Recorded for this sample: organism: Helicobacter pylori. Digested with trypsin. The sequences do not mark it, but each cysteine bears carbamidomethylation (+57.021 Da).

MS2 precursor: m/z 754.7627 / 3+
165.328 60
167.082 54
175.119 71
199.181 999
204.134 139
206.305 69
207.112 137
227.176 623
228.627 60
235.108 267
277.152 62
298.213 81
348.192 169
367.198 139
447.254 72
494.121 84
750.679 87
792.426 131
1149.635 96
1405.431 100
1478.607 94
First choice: LLAYLLEQGIKVEPNLTYGK
Conf.: 90%
Close rivals: none close
Modified residues: none
Molecular formula: C106H172N24O30
Share of listed intensity explained: 75%
Backbone bonds with an ion: 6 of 19
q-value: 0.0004
Taxon: Helicobacter pylori
Peak assignments:
165.328 60 none
167.082 54 none
175.119 71 none
199.181 999 a2
204.134 139 y2
206.305 69 none
207.112 137 internal AY-CO
227.176 623 b2
228.627 60 none
235.108 267 internal AY
277.152 62 none
298.213 81 b3
348.192 169 y6++
367.198 139 y3
447.254 72 none
494.121 84 none
750.679 87 none
792.426 131 y7
1149.635 96 none
1405.431 100 none
1478.607 94 none